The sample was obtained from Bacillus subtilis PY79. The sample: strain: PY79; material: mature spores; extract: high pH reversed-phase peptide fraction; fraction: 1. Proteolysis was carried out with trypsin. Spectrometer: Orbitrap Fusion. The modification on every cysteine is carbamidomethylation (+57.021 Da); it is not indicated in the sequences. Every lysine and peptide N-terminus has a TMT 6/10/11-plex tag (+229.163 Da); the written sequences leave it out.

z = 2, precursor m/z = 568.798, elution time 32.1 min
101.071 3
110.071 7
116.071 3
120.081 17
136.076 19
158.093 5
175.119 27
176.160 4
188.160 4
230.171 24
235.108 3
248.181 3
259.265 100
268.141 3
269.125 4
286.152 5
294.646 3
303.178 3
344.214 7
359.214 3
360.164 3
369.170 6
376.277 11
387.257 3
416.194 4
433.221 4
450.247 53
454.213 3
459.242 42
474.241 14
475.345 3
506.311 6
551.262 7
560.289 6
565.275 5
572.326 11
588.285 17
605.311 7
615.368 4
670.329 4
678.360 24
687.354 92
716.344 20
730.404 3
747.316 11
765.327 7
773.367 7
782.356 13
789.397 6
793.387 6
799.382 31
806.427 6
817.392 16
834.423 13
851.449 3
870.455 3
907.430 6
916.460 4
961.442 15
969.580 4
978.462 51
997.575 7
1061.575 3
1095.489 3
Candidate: NDIDFQR - high
Modified residues: only the fixed ones
Chemical formula: C46[13C]4H78N13[15N]O16
Calculated monoisotopic mass: 1135.5825 Da
Matched intensity: 46%
Bond coverage: 6 of 6
Taxon: Bacillus subtilis
Measured neutral mass: 1135.581 Da
Annotated peaks: 101.07 (Imm-Q) | 120.08 (Imm-F) | 158.09 (y1-NH3+) | 175.12 (y1+) | 230.17 (tag ion) | 286.15 (y2-NH3+) | 303.18 (y2+) | 344.21 (b1+) | 433.22 (y3-NH3+) | 450.25 (y3+) | 459.24 (b2+) | 560.29 (prec-NH3++) | 565.28 (y4+) | 572.33 (b3+) | 670.33 (b4-NH3+) | 678.36 (y5+) | 687.35 (b4+) | 793.39 (y6+) | 806.43 (a5+) | 817.39 (b5-NH3+) | 834.42 (b5+)